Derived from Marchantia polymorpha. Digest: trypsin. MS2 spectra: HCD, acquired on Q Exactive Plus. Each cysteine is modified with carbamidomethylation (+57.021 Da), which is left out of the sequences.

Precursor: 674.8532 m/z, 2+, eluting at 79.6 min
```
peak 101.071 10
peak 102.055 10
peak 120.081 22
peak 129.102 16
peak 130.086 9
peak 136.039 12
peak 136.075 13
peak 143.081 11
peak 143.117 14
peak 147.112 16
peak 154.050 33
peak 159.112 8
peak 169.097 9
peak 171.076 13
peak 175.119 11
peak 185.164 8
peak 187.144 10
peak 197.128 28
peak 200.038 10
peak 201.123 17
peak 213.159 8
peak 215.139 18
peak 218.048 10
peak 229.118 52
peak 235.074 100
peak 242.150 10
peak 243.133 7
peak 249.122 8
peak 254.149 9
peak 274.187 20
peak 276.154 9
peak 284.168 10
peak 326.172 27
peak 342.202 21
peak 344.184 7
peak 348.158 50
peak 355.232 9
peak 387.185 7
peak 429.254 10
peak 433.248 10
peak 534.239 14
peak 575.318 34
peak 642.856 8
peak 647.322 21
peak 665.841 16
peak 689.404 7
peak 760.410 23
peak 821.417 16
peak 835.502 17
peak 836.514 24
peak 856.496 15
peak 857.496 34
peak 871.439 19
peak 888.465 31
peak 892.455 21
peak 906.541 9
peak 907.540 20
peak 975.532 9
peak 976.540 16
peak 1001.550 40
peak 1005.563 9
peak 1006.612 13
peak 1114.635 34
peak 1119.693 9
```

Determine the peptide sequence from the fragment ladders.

Neutral precursor mass: 1347.692 Da, from m/z 674.8532 at charge 2+.

y ladder, starting at 19.018 for water plus a proton, read from the C-terminus:
y1 147.112: +128.094 = K
y2 276.154: +129.042 = E
y4 534.239: +258.085 = possibly E + E
y5 647.322: +113.083 = L/I
y6 760.410: +113.088 = L/I
y7 888.465: +128.055 = Q
y8 1001.550: +113.085 = L/I
y9 1114.635: +113.085 = L/I
Last y ion to MH+: 234.06 = a gap that may be M(+15.99) + S (this step gives no order)

We read the b series from the N-terminus, starting from a proton (1.007):
b2 235.074: +234.067 = a gap that may be M(+15.99) + S (this step gives no order)
b3 348.158: +113.084 = L/I

Result: [234.067]LLQLL[258.085]EK, incomplete where a mass is shown. Mass does not tell L from I, so L stands for either.

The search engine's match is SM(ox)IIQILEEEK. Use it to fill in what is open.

Gap 234.067 -> SM(ox) (234.067)
Gap 258.085 -> EE (258.085)
The peptide's calculated mass is 1347.696 Da.

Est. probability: 0.99
Marked peaks: 147.112 y1, 276.154 y2, 534.239 y4, 647.322 y5, 760.410 y6, 888.465 y7, 1001.550 y8, 1114.635 y9, 235.074 b2, 348.158 b3, 129.102 y1-H2O, 130.086 y1-NH3, 387.185 y3-H2O, 871.439 y7-NH3, 171.076 b2-CH4SO, 642.856 prec-CH4SO++, 665.841 prec-H2O++, 355.232 internal IIQ, 101.071 Imm-Q, 102.055 Imm-E